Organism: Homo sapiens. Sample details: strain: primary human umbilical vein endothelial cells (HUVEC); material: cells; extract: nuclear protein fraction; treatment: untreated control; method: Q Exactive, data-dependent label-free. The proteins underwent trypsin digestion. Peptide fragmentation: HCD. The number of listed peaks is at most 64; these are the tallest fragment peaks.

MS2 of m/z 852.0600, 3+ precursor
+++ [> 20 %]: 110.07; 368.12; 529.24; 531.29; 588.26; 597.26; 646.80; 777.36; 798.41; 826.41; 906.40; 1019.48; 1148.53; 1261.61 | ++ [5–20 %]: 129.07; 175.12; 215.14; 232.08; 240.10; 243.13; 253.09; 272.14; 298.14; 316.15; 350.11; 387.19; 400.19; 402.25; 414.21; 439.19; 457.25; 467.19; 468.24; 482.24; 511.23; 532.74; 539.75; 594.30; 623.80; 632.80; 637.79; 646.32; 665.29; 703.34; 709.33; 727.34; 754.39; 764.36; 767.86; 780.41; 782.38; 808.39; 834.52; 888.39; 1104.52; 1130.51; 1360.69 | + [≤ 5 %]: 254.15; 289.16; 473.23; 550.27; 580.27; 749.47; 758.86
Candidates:
1. EQRDPTVHDDVLELEMDELNR picked at isotope +1 - 90%
Mods: none; Share of listed intensity explained: 84%; Backbone bonds with an ion: 17 of 20; Species: Homo sapiens; Observed mass: 2553.158 Da (M+1 peak); Order taken from the database: E1-R3, P5-T6
Peak identities: 597.26 is b(10)++, 110.07 is immonium H, 826.41 is b(7), 529.24 is b(4), 368.12 is HDD internal, 1019.48 is y(8), 588.26 is b(10)-H2O++, 531.29 is y(4), 906.40 is y(7), 646.80 is b(11)++, 798.41 is a(7), 1148.53 is y(9), 777.36 is y(6), 1261.61 is y(10), 253.09 is HD internal, 175.12 is y(1), 665.29 is PTVHDD internal, 539.75 is b(9)++, 727.34 is b(6), 482.24 is b(8)++, 467.19 is VHDD internal, 709.33 is b(6)-H2O, 808.39 is b(7)-H2O, 646.32 is y(5), 703.34 is b(12)++, 767.86 is b(13)++, 402.25 is y(3), 511.23 is b(4)-H2O, 215.14 is LE-CO internal, 243.13 is LE internal, 637.79 is b(11)-H2O++, 240.10 is b(2)-H2O, 1130.51 is y(9)-H2O, 414.21 is b(3), 272.14 is y(2)-NH3, 1360.69 is y(11), 400.19 is QRD internal, 888.39 is y(7)-H2O, 473.23 is b(8)-H2O++, 289.16 is y(2), 758.86 is b(13)-H2O++, 550.27 is PTVHD internal